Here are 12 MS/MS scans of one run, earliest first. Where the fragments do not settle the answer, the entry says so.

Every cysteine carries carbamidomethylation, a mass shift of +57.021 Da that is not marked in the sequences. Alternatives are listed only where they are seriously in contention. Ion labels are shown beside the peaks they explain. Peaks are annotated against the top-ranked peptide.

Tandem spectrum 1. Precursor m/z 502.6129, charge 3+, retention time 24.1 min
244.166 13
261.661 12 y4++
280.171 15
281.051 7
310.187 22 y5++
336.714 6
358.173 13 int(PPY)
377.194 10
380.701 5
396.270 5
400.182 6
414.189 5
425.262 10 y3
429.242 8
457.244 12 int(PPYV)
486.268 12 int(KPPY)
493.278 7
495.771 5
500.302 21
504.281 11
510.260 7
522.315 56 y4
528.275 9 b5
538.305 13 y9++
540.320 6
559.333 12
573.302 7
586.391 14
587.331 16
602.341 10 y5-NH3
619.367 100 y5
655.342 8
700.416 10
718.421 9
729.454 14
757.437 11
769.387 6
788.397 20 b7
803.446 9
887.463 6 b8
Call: SQSKPPYVPPHLR
Confidence: 99%
Backbone bonds with an ion: 6 of 12
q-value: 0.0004
Precursor neutral mass: 1504.817 Da
Specificity: one end was not made by the enzyme
Stretches of unproven order: S1-K4, P6-Y7, H11-R13

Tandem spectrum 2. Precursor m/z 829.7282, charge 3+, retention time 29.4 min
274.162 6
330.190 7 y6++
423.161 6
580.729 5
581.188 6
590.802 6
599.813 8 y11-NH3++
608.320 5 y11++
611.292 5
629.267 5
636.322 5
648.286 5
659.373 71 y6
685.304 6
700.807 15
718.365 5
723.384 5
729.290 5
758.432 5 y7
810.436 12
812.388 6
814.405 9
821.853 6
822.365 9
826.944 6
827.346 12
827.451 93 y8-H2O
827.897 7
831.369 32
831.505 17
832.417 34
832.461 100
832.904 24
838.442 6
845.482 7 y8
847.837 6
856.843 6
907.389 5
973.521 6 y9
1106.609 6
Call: NSN(deam)GASNEQQQIQNQSVPVTSQK
Confidence: 35%
Lower-ranked matches: NSNGASN(deam)EQQQIQNQSVPVTSQK (confidence 5%); N(deam)SNGASNEQQQIQNQSVPVTSQK (confidence 5%)
Precursor neutral mass: 2486.163 Da

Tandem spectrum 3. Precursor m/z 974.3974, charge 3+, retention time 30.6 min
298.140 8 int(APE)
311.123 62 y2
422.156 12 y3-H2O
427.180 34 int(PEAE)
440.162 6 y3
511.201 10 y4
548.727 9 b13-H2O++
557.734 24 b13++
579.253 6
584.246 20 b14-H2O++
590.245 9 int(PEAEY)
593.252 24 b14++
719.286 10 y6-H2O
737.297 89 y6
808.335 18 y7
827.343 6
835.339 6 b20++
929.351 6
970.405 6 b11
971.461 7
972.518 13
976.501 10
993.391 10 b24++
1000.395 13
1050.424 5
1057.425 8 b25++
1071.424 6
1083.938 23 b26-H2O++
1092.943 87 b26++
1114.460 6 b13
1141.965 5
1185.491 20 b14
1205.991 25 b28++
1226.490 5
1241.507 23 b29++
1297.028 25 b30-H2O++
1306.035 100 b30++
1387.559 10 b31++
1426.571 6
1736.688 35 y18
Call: IGEHMSGGSGGGSAPGGGSEGGSDQAPEAEYE
Confidence: 90%
Backbone bonds with an ion: 11 of 31
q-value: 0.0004
Precursor neutral mass: 2920.170 Da
Specificity: one end was not made by the enzyme
Stretches of unproven order: I1-G11, G12-S13, P15-E20, G21-D24, P27-E28

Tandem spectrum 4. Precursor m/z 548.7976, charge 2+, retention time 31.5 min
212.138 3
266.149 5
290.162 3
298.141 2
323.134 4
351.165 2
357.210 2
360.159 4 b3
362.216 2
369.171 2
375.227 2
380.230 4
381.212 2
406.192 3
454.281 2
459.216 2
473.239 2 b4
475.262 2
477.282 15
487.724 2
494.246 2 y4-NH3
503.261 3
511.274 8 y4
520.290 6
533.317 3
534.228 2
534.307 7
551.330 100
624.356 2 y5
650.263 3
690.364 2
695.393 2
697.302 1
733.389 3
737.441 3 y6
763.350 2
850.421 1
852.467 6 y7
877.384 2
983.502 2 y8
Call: LMDLLHAQR
Confidence: 80%
Precursor neutral mass: 1095.581 Da

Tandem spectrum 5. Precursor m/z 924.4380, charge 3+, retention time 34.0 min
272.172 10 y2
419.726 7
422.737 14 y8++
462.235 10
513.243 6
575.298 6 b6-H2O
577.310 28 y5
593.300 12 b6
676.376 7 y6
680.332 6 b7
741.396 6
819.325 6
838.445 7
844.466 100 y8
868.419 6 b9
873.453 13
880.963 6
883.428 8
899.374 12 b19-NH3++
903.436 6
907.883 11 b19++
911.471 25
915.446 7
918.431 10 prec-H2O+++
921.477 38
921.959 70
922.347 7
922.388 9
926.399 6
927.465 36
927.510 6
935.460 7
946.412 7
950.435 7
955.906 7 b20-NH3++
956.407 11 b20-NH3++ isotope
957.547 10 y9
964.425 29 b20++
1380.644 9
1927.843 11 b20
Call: HAPSSISSTGSNSSN(deam)GNNNLPAVSFAPR
Confidence: 50%
Lower-ranked matches: HAPSSISSTGSN(deam)SSNGNNNLPAVSFAPR (confidence 10%); HAPSSISSTGSNSSNGN(deam)NNLPAVSFAPR (confidence 10%); HAPSSISSTGSNSSNGNNN(deam)LPAVSFAPR (confidence 10%)
Precursor neutral mass: 2770.292 Da

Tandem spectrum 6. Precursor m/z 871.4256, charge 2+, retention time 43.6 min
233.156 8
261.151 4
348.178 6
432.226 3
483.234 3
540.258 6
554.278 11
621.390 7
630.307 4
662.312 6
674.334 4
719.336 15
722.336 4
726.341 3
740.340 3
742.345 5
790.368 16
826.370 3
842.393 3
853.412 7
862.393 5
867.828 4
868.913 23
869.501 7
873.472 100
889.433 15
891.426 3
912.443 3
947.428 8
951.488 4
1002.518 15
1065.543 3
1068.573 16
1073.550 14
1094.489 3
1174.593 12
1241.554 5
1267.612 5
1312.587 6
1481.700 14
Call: no reliable match
Precursor neutral mass: 1740.837 Da

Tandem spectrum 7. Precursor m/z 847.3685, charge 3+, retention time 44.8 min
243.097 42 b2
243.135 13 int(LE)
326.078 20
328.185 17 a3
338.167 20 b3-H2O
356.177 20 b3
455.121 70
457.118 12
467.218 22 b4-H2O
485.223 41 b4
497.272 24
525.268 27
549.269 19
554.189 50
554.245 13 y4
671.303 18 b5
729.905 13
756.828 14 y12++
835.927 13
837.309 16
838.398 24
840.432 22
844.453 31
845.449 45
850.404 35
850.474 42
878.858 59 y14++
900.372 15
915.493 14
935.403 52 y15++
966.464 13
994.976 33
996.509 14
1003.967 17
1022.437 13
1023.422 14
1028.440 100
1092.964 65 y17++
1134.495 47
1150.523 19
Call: (ac)-EALEWLDENQNSEKEEYDEK
Confidence: 35%
Precursor neutral mass: 2539.084 Da

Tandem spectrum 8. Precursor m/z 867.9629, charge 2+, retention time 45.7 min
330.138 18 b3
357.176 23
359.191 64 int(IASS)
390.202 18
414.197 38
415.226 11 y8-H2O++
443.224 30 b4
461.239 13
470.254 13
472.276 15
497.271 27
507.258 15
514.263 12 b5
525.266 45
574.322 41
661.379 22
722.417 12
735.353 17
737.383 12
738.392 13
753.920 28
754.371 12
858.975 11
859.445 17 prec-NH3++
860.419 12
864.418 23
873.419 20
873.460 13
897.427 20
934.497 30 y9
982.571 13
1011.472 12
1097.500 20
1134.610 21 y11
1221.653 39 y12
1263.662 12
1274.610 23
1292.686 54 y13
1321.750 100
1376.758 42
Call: TNNIASSISNLGATMLK
Confidence: 70%
Precursor neutral mass: 1733.911 Da

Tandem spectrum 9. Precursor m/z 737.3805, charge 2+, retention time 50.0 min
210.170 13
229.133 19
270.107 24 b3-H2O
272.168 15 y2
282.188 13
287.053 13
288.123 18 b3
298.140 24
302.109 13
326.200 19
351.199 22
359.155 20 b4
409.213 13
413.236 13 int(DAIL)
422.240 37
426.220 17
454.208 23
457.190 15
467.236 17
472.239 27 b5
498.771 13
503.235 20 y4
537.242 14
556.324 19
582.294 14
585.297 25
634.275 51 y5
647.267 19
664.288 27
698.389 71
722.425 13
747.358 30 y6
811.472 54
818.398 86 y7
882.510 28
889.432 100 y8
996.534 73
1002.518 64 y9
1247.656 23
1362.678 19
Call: ATDAILAALMCAPR
Confidence: 99%
Backbone bonds with an ion: 9 of 13
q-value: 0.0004
Precursor neutral mass: 1472.746 Da
Specificity: one end was not made by the enzyme
Stretches of unproven order: A1-D3, C11-A12, P13-R14

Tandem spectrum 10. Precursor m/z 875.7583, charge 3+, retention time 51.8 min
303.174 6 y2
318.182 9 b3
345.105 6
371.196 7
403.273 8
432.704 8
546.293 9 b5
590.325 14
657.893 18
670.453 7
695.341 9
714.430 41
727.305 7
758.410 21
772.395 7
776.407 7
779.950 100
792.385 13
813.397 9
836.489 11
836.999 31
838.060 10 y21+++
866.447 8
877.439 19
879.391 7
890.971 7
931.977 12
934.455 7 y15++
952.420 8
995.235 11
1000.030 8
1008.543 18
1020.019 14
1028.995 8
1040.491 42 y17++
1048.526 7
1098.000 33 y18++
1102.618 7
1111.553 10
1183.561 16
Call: LFGIDPDSTIQYVEN(deam)RPFNDQR
Confidence: 30%
Lower-ranked matches: LFGIDPDSTIQYVENRPFN(deam)DQR (confidence 20%)
Precursor neutral mass: 2624.253 Da

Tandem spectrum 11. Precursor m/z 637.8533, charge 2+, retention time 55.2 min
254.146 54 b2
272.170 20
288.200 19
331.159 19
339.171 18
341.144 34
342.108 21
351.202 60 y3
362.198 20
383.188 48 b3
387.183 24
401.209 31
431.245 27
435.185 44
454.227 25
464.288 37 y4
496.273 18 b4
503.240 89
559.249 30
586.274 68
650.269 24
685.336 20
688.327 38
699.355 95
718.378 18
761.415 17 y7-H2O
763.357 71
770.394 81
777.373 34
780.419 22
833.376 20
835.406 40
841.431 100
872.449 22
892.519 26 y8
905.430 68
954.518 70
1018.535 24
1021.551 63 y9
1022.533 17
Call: (+26)-VQEIVSEIFGK
Confidence: 85%
Backbone bonds with an ion: 5 of 10
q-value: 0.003
Precursor neutral mass: 1273.692 Da
Stretches of unproven order: V1-Q2, V5-E7, F9-K11

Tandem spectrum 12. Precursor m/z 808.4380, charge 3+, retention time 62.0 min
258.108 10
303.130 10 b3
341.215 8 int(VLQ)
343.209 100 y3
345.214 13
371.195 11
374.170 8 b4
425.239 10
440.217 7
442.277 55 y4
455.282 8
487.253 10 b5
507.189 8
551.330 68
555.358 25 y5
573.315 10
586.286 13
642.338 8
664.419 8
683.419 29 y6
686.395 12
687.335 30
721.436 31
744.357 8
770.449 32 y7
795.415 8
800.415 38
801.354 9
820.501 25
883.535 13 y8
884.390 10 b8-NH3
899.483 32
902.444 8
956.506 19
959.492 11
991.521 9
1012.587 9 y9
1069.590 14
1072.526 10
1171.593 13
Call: SSQALNNWGLVLQELSQIVPAR
Confidence: 90%
Backbone bonds with an ion: 10 of 21
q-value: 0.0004
Precursor neutral mass: 2422.292 Da
Specificity: one end was not made by the enzyme
Stretches of unproven order: S1-Q3, N6-Q13, P20-R22

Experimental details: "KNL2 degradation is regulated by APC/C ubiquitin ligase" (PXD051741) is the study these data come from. The analysed material came from Arabidopsis thaliana. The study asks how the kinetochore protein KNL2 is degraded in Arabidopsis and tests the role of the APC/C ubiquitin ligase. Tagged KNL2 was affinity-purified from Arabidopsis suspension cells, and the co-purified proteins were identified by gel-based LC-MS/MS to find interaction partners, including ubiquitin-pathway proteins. Conditions of this sample: extract: IgG bead affinity purification, in-gel tryptic digest. Peptides were produced with trypsin as the protease. For these measurements the instrument was maXis.